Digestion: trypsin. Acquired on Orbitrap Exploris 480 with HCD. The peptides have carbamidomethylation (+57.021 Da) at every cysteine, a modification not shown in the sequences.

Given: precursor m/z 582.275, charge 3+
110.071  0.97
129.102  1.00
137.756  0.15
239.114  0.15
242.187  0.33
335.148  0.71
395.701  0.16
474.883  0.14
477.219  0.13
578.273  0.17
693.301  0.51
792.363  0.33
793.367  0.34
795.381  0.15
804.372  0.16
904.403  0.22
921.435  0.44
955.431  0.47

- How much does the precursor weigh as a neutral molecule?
  1743.803 Da, which is the difference m/z − 1.00728 multiplied by 3.

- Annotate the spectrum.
  H immonium at 110.071, b2 at 239.114, y2 at 335.148, b7++ at 395.701, b8++ at 477.219, y4 at 578.273, y5 at 693.301, y6 at 792.363, y13-H2O++ at 795.381, y13++ at 804.372, y7 at 955.431

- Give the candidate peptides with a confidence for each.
  * HTVEHSVYVDKDCR | 99%

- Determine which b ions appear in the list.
  b2, b7 and b8.